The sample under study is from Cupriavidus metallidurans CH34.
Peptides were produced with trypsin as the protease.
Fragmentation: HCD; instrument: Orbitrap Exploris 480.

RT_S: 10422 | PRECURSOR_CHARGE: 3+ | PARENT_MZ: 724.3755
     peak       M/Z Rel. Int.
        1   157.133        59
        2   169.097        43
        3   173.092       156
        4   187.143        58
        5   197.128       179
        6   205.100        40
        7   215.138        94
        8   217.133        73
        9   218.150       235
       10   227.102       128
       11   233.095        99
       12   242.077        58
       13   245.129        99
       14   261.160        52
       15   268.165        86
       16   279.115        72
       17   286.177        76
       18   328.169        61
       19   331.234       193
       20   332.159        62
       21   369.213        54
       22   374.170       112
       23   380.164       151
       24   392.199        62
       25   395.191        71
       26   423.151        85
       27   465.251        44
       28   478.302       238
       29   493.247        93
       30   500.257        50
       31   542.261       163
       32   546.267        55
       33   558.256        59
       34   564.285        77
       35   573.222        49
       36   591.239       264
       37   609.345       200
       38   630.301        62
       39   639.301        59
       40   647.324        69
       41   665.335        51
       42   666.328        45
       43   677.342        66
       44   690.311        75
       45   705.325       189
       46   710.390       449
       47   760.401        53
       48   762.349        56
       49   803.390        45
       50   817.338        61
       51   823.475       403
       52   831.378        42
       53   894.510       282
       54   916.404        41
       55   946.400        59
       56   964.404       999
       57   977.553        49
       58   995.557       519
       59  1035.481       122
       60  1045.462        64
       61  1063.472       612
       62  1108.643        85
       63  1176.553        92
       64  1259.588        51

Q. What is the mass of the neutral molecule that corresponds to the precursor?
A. The expression (m/z − 1.00728) × 3 evaluates to 2170.105 Da.

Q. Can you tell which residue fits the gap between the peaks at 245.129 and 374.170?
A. The match is glutamate (E): gap 129.041, residue mass 129.043.

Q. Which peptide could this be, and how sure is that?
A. FPEPAYGSDVITALTMFLAK
Certainty: 98%

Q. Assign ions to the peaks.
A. 964.404 [b9], 1063.472 [b10], 995.557 [y9], 710.390 [y6], 823.475 [y7], 894.510 [y8], 591.239 [internal PAYGSD], 478.302 [y4], 218.150 [y2], 609.345 [y5], 331.234 [y3], 705.325 [b6], 197.128 [internal IT-H2O], 542.261 [b5], 173.092 [internal TA], 380.164 [internal TMF], 227.102 [internal PE], 1035.481 [a10], 374.170 [b3], 233.095 [internal TM], 245.129 [b2], 215.138 [internal IT], 493.247 [internal LTMF], 1176.553 [b11], 268.165 [internal ITA-H2O], 423.151 [internal YGSD], 1108.643 [y10], 286.177 [internal ITA], 217.133 [a2], 279.115 [internal MF], 395.191 [internal PEPA], 1045.462 [b10-H2O], 332.159 [internal PAY], 392.199 [internal MFL], 946.400 [b9-H2O], 558.256 [internal PEPAY], 187.143 [internal IT-CO], 762.349 [b7], 261.160 [internal FL], 1259.588 [b12-H2O], 977.553 [y9-H2O], 169.097 [internal PA], 205.100 [internal TM-CO]